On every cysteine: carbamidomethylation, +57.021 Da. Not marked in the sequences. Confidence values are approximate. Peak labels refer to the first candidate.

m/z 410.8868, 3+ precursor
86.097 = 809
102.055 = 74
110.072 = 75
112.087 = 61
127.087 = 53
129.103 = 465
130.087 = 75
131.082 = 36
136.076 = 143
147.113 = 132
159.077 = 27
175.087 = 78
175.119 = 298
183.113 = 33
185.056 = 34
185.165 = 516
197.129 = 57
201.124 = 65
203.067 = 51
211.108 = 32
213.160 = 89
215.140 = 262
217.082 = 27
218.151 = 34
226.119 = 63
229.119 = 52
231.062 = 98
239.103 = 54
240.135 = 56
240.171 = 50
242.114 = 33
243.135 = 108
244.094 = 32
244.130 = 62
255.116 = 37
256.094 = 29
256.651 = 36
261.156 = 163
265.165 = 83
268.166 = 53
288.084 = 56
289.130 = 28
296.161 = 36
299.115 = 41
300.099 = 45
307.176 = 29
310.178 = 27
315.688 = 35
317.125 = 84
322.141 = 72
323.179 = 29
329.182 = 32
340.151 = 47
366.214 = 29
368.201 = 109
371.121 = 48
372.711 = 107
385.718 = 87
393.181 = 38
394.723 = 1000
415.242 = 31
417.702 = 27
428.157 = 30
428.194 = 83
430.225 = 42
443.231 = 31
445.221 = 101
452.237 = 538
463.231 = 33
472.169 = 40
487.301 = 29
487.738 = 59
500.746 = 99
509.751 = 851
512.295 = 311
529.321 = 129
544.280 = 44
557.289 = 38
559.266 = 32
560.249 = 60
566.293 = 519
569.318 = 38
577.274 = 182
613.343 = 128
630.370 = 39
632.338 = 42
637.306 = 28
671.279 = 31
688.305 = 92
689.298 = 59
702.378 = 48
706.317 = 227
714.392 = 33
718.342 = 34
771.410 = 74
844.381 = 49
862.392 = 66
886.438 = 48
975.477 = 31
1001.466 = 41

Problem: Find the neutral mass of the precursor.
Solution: By the relation M = (m/z − 1.00728) × 3, M is 1229.639 Da.

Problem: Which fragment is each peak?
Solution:
175.119 y1
529.321 y4
265.165 y4++
630.370 y5
315.688 y5++
366.214 y6++
394.723 y7++
452.237 y8++
509.751 y9++
566.293 y10++
213.160 b2
415.242 y3-NH3
512.295 y4-NH3
256.651 y4-NH3++
613.343 y5-NH3
307.176 y5-NH3++
714.392 y6-NH3
771.410 y7-NH3
385.718 y7-H2O++
886.438 y8-NH3
1001.466 y9-NH3
500.746 y9-H2O++
557.289 y10-H2O++
310.178 b3-H2O
185.165 a2
131.082 int. GT-CO
159.077 int. GT
201.124 int. LD-CO
203.067 int. DN(deam)-CO
229.119 int. LD
231.062 int. DN(deam)
288.084 int. DN(deam)G
86.097 imm. L/I
112.087 imm. R-NH3

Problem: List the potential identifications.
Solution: VLDN(deam)GTTPTRR, 99%

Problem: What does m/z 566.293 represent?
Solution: It is y10++ at m/z 566.293: the last 10 residues (LDNGTTPTRR), charge 2+.